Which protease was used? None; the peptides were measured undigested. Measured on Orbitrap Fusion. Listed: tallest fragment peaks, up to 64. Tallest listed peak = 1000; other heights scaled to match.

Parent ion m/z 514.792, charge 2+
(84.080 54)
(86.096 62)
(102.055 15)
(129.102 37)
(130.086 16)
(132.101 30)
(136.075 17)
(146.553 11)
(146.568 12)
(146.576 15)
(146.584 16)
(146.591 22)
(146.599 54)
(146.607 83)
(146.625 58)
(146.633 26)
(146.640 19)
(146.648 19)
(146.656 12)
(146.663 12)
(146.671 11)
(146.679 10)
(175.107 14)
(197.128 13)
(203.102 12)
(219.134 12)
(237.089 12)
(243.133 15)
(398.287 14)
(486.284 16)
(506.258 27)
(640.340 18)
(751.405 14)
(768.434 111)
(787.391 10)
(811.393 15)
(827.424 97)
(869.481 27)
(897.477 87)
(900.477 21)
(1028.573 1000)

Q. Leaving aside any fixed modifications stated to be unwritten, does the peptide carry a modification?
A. The answer is no.

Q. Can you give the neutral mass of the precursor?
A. Using (m/z − 1.00728) × 2, the mass is 1027.569 Da.

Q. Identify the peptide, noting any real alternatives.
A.
1) KLRPSADEL (high, 99%)

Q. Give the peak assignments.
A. 132.10 y1, 787.39 y7, 900.48 y8, 398.29 b3, 768.43 b7, 897.48 b8, 243.13 y2-H2O, 751.41 b7-NH3, 869.48 a8, 1028.57 precursor, 84.08 K-NH3 immonium, 86.10 L/I immonium, 102.06 E immonium

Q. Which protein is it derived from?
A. Mitogen-activated protein kinase kinase kinase 2 (MAP3K2, Q9Y2U5), residues 602 to 610.

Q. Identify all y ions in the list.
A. y1, y7 and y8.

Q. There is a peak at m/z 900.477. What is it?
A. Peak m/z 900.477 -> y8: the last 8 residues (LRPSADEL), charge 1+.

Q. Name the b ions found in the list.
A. b3, b7 and b8.